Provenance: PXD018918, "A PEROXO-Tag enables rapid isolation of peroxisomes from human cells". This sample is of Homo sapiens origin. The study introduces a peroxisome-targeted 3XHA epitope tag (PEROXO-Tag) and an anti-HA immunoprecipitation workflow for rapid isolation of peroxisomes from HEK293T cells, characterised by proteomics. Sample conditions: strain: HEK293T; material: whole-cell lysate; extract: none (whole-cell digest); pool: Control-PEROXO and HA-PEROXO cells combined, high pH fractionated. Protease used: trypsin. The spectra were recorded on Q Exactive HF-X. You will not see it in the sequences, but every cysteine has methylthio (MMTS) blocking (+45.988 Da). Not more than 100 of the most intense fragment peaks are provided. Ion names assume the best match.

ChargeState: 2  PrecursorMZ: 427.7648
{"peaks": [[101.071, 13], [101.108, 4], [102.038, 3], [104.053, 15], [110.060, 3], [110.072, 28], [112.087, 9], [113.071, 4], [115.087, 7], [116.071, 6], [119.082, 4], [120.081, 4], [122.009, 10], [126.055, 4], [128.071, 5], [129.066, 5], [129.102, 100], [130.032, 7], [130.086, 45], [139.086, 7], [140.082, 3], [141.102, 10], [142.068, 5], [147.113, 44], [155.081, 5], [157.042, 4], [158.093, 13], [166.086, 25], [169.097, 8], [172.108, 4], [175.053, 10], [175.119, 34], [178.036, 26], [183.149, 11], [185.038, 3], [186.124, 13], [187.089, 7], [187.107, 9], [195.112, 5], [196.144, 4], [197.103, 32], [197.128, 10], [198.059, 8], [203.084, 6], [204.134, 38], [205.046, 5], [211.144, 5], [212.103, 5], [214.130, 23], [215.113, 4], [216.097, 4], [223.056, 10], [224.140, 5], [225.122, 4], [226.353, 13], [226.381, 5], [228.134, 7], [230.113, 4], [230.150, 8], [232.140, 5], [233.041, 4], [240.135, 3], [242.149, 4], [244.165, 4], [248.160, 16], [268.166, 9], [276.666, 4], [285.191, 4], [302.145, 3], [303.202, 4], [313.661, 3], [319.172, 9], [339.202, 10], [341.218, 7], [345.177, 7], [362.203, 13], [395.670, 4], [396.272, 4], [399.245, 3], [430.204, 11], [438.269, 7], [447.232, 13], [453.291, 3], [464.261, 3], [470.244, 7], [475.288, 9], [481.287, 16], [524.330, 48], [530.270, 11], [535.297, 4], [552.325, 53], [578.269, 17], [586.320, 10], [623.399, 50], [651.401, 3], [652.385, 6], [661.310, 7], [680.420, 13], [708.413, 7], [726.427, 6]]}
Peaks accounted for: 101.108 is Imm-K; 112.087 is Imm-R-NH3; 129.102 is y1-H2O; 130.086 is y1-NH3; 147.113 is y1; 186.124 is y2-H2O; 187.107 is y2-NH3; 197.103 is b2-NH3; 204.134 is y2; 214.130 is b2; 228.134 is int(GAV); 232.140 is b5-H2O^2; 242.149 is int(LGA); 268.166 is int(PLG); 276.666 is b6^2; 285.191 is y3-H2O; 303.202 is y3; 339.202 is int(PLGA); 341.218 is int(LGAV); 438.269 is int(PLGAV); 453.291 is a5; 464.261 is b5-NH3; 481.287 is b5; 524.330 is a6; 535.297 is b6-NH3; 552.325 is b6; 680.420 is a8; 708.413 is b8
Assignment: GRPLGAVGK [0.99]
Mods: none; Precursor mass error: +1.9 ppm; Matched intensity: 46%; Cleavages seen: 5 of 8; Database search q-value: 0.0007; Neutral mass: 853.515 Da; Order not fixed by the main ion series: G1-R2, P3-G5